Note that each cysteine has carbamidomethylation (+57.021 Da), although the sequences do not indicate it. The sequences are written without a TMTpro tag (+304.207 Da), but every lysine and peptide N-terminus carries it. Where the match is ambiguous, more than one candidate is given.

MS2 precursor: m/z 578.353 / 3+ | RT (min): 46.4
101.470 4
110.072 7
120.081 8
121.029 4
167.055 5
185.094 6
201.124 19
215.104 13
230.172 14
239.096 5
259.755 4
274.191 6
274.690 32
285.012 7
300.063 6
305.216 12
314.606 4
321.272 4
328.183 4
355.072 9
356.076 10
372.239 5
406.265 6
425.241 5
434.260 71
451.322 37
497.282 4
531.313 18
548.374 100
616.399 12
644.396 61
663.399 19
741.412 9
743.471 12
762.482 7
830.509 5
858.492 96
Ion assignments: 451.32 (y1), 548.37 (y2), 274.69 (y2^2), 663.40 (y3), 434.26 (b1), 531.31 (b2), 644.40 (b3), 743.47 (b4), 858.49 (b5), 406.27 (a1), 616.40 (a3), 215.10 (internal-VD), 425.24 (internal-PLVD), 305.22 (intact tag)
First choice: EPLVDIVDPK 99%
Mods: only the fixed ones
Cleavages seen: 8 of 9
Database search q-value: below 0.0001
Protein's organism: Mus musculus
Observed mass: 1732.037 Da

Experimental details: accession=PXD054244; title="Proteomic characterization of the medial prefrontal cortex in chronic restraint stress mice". Material from Mus musculus was analysed. Enzymatic digestion was performed using trypsin. Instrument: Orbitrap Fusion Lumos.